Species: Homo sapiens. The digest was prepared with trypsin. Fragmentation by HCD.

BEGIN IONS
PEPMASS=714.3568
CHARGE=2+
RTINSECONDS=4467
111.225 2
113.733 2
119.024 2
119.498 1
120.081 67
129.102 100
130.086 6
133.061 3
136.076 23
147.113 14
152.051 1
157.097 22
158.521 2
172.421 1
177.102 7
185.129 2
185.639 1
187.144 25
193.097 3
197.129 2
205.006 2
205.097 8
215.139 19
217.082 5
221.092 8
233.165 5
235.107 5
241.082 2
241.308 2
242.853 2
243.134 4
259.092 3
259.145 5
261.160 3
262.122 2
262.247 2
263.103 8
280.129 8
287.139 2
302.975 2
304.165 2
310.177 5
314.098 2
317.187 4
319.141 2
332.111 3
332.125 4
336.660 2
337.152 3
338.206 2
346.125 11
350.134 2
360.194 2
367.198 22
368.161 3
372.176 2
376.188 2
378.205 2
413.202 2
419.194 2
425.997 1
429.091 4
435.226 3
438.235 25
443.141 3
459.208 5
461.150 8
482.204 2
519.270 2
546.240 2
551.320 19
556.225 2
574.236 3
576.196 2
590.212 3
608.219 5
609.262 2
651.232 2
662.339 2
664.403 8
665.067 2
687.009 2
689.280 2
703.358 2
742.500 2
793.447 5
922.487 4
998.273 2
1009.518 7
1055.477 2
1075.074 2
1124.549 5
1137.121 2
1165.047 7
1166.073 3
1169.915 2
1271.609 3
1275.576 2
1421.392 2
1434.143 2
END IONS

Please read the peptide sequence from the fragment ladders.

Neutral mass 1426.699 Da (precursor m/z 714.3568, 2+).

y series | from C-terminus | start H2O + H+ (19.018):
y1 147.113: +128.095 = K
y2 310.177: +163.064 = Y
y3 367.198: +57.021 = G
y4 438.235: +71.037 = A
y5 551.320: +113.085 = L/I
y6 664.403: +113.083 = L/I
y7 793.447: +129.044 = E
y8 922.487: +129.040 = E
y9 1009.518: +87.031 = S
y10 1124.549: +115.031 = D
y11 1271.609: +147.060 = F
Last y -> MH+ (whole peptide): 156.10 = a gap that could be R, or G + V

b series read N-terminus first; origin at a proton (1.007):
b(n) 157.097: +156.090 = a gap that could be R, or G + V
b(n) 304.165: +147.068 = F
b(n) 419.194: +115.029 = D

What the steps support is {156.090}FDSEELLAGYK; they leave the rest open. I and L are not distinguished.

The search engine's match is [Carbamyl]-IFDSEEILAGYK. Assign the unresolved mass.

156.090: [Carbamyl]-I, 156.090 by calculation
Total: 1426.698 Da calculated, 1426.699 Da from the precursor.

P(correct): 99%
Fragment ions: immonium F at 120.081 | a1 at 129.102 | y1-NH3 at 130.086 | immonium Y at 136.076 | y1 at 147.113 | b1 at 157.097 | int LA at 185.129 | int GY-CO at 193.097 | int EI-CO at 215.139 | int SE at 217.082 | int GY at 221.092 | int FD-CO at 235.107 | int EE-H2O at 241.082 | int EI at 243.134 | int EE at 259.092 | int FD at 263.103 | b2 at 304.165 | y2 at 310.177 | int DSE-H2O at 314.098 | int DSE at 332.111 | int FDS-H2O at 332.125 | int SEE at 346.125 | int FDS at 350.134 | y3 at 367.198 | int EEI at 372.176 | b3 at 419.194 | y4 at 438.235 | int SEEI at 459.208 | int DSEE at 461.150 | y5 at 551.320 | y6 at 664.403 | y7 at 793.447 | y8 at 922.487 | y9 at 1009.518 | y10 at 1124.549 | y11 at 1271.609